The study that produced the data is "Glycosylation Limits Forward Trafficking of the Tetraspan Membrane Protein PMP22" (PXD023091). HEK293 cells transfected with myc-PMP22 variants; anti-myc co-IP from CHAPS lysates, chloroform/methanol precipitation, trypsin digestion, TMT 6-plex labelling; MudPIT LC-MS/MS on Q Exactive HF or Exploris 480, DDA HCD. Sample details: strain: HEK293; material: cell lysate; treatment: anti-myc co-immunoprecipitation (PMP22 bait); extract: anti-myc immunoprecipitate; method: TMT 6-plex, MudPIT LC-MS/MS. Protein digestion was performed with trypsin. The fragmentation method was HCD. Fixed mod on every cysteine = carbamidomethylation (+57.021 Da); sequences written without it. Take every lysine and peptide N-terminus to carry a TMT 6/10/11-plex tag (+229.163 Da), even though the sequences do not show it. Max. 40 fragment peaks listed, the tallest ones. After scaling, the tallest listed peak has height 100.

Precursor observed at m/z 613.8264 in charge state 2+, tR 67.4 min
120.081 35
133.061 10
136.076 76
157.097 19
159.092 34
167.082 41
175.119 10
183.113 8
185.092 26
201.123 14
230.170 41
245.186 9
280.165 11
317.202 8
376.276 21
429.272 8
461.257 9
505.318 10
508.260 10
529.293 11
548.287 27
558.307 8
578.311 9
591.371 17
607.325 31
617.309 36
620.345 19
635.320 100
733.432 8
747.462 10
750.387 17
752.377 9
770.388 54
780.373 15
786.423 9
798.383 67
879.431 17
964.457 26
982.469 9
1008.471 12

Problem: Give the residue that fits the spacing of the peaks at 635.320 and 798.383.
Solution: The observed gap, 163.063, agrees with the residue mass of tyrosine (Y), 163.063.

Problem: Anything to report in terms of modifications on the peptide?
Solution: No reportable modification.

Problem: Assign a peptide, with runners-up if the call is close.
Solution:
  SSGSSYPSLL, confident

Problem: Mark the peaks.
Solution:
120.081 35 ?
133.061 10 ?
136.076 76 imm(Y)
157.097 19 int(PS-CO)
159.092 34 ?
167.082 41 int(PS-H2O)
175.119 10 ?
183.113 8 int(SL-H2O)
185.092 26 int(PS)
201.123 14 int(SL)
230.170 41 whole tag
245.186 9 y2
280.165 11 ?
317.202 8 b1
376.276 21 ?
429.272 8 y4
461.257 9 b3
505.318 10 ?
508.260 10 ?
529.293 11 ?
548.287 27 b4
558.307 8 ?
578.311 9 ?
591.371 17 ?
607.325 31 a5
617.309 36 b5-H2O
620.345 19 ?
635.320 100 b5
733.432 8 ?
747.462 10 ?
750.387 17 ?
752.377 9 ?
770.388 54 a6
780.373 15 b6-H2O
786.423 9 ?
798.383 67 b6
879.431 17 ?
964.457 26 b8-H2O
982.469 9 b8
1008.471 12 ?

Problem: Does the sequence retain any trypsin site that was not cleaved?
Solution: The peptide contains none.